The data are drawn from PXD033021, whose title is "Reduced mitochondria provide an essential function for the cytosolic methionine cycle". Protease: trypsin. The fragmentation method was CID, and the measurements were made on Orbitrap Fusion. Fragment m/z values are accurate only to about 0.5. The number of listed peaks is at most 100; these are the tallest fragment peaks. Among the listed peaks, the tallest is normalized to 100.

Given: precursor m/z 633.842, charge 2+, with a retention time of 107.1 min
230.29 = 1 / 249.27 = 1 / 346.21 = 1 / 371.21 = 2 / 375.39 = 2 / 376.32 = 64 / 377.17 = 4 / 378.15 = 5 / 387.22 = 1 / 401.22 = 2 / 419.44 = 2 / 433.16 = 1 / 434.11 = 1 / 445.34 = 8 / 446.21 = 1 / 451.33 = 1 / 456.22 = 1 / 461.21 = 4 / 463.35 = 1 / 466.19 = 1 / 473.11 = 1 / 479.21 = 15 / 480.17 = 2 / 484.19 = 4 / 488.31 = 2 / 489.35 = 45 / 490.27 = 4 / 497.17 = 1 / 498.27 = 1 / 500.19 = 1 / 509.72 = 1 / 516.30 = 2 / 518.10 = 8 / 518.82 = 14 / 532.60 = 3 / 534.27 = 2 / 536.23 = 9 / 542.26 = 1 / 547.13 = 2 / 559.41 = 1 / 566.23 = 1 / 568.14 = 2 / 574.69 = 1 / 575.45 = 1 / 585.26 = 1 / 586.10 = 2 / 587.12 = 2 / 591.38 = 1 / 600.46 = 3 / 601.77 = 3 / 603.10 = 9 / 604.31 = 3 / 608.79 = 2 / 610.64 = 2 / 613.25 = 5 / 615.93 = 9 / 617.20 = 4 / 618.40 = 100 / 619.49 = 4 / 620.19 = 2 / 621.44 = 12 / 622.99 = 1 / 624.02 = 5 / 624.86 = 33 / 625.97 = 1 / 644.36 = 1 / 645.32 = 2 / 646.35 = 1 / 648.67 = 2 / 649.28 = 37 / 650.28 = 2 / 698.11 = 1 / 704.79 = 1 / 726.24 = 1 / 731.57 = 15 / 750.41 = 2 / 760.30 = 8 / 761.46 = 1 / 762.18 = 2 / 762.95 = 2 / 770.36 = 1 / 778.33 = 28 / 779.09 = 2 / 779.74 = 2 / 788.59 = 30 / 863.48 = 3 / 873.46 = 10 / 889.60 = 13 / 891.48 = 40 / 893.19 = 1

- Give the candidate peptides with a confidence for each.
  DDFTGIELK[TMT6plex] 99%

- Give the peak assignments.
  * 376.32 = y1
* 489.35 = y2
* 618.40 = y3
* 731.57 = y4
* 788.59 = y5
* 889.60 = y6
* 445.34 = y6++
* 518.82 = y7++
* 378.15 = b3
* 479.21 = b4
* 536.23 = b5
* 649.28 = b6
* 778.33 = b7
* 891.48 = b8
* 600.46 = y3-H2O
* 461.21 = b4-H2O
* 760.30 = b7-H2O
* 873.46 = b8-H2O
* 863.48 = a8
* 624.86 = parent-H2O++
* 377.17 = y1 isotope
* 480.17 = b4 isotope
* 490.27 = y2 isotope
* 619.49 = y3 isotope
* 650.28 = b6 isotope
* 761.46 = b7-H2O isotope

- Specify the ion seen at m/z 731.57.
  Peak m/z 731.57 -> y4: the last 4 residues (IELK), charge 1+.